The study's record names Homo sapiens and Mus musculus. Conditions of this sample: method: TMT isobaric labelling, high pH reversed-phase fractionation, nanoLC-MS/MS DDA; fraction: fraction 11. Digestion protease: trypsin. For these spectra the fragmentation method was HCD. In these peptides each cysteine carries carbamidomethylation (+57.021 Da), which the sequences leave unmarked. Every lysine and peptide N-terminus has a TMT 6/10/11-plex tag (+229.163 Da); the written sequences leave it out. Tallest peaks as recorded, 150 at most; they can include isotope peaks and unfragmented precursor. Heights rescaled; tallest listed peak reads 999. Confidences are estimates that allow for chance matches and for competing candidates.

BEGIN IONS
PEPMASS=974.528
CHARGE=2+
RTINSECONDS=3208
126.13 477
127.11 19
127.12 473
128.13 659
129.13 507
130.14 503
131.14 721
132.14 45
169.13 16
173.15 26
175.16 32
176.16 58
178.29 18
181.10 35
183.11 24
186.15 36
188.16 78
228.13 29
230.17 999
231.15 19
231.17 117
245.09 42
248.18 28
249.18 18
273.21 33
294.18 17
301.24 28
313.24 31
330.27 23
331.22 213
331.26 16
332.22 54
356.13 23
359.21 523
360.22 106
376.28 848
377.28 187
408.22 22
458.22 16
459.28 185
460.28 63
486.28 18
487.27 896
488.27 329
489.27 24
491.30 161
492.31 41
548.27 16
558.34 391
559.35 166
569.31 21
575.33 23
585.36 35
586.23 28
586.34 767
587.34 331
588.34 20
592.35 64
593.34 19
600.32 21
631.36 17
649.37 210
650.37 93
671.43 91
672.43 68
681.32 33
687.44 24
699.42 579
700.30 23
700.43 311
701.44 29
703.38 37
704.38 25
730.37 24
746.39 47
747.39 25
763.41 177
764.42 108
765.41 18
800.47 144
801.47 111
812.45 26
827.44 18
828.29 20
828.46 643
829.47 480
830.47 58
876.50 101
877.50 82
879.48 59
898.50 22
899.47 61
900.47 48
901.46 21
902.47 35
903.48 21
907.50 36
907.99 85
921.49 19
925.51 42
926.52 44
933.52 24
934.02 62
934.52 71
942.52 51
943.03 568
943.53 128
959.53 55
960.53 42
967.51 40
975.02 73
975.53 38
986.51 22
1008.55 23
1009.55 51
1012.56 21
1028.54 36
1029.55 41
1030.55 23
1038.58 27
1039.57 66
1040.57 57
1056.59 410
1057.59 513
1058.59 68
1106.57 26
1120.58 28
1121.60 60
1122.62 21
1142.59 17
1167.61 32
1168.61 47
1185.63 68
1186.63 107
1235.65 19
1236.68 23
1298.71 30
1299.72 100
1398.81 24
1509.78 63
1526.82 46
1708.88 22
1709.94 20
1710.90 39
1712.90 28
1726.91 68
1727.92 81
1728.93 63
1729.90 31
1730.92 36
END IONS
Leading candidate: EQVLEPM(ox)LNGTDK, 99%
Calculated monoisotopic mass: 1947.0389 Da; Bonds covered: 12 of 12; Order not fixed by the main ion series: none
Matched peaks: 126.13 (tag reporter), 127.12 (tag reporter), 128.13 (tag reporter), 129.13 (tag reporter), 130.14 (tag reporter), 131.14 (tag reporter), 132.14 (tag reporter 13C), 228.13 (int(QV)), 230.17 (intact tag), 231.17 (intact tag 13C), 245.09 (int(PM(ox))), 331.22 (a1), 332.22 (a1 13C), 359.21 (b1), 360.22 (b1 13C), 376.28 (y1), 377.28 (y1 13C), 459.28 (a2), 460.28 (a2 13C), 487.27 (b2), 488.27 (b2 13C), 491.30 (y2), 492.31 (y2 13C), 558.34 (a3), 559.35 (a3 13C), 569.31 (b3-NH3), 575.33 (y3-NH3), 586.34 (b3), 587.34 (b3 13C), 592.35 (y3), 631.36 (y4-H2O), 649.37 (y4), 650.37 (y4 13C), 671.43 (a4), 672.43 (a4 13C), 699.42 (b4), 700.43 (b4 13C), 746.39 (y5-NH3), 747.39 (y5-NH3 13C), 763.41 (y5), 764.42 (y5 13C), 765.41 (y5 13C2), 800.47 (a5), 801.47 (a5 13C), 828.46 (b5), 829.47 (b5 13C), 830.47 (b5 13C2), 876.50 (y6), 877.50 (y6 13C), 907.50 (b6-H2O), 925.51 (b6), 926.52 (b6 13C), 942.52 (parent-CH4SO^2), 959.53 (y7-CH4SO), 1008.55 (b7-CH4SO), 1056.59 (y8-CH4SO), 1057.59 (y8-CH4SO 13C), 1058.59 (y8-CH4SO 13C2), 1120.58 (y8), 1168.61 (b8-NH3), 1185.63 (b8), 1298.71 (y10-CH4SO)